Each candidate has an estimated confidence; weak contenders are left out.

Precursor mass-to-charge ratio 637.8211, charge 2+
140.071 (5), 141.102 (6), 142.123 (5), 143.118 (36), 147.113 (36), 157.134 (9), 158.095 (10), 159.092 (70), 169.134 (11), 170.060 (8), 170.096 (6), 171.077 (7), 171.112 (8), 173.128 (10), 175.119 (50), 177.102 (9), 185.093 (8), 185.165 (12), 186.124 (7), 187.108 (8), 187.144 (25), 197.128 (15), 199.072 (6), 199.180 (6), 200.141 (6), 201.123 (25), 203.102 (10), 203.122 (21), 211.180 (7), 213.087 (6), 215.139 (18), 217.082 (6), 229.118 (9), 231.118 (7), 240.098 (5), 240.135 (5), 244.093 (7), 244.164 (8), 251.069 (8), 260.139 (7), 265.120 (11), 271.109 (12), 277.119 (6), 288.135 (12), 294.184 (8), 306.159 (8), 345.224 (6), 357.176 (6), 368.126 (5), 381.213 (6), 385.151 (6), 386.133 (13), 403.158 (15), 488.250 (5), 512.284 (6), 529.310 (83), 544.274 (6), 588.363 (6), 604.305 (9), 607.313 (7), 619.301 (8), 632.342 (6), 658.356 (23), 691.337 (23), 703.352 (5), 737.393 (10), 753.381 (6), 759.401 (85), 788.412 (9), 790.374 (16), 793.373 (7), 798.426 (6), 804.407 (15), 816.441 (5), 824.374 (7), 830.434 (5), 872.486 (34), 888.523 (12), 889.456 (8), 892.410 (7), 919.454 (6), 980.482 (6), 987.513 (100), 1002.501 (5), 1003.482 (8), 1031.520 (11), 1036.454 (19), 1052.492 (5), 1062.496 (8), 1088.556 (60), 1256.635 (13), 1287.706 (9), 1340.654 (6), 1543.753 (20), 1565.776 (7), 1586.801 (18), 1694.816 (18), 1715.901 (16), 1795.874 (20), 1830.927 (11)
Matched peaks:
- 175.119: y1 +R
- 345.224: y3 +IG
- 529.310: y5 +PS
- 658.356: y6 +E
- 759.401: y7 +T
- 872.486: y8 +I
- 987.513: y9 +D
- 1088.556: y10 +T
- 288.135: b2 +WT
- 403.158: b3 +D
- 158.095: y1-NH3
- 512.284: y5-NH3
- 385.151: b3-H2O
- 260.139: a2
- 159.092: immonium W
Putative peptide: WTDITEPSIGR
Certainty: secure, 99%
Modified residues: none | Formula: C56H87N15O19 | Theoretical neutral mass: 1273.6303 Da | Mass error: -2.1 ppm | Share of listed intensity explained: 40% | Cleavages seen: 8 of 10 | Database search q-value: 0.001 | Source protein: Nidogen-1 (NID1, P14543) | Position in protein: 994-1004 | Measured neutral mass: 1273.628 Da | Termini: one end was not made by the enzyme | Stretches of unproven order: P7-S8, I9-G10

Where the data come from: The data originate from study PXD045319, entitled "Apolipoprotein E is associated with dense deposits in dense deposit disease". Taxonomy: Homo sapiens. The sample: material: laser-microdissected glomeruli (FFPE kidney biopsy); clinical group: dense deposit disease. Enzymatic digestion was performed using trypsin.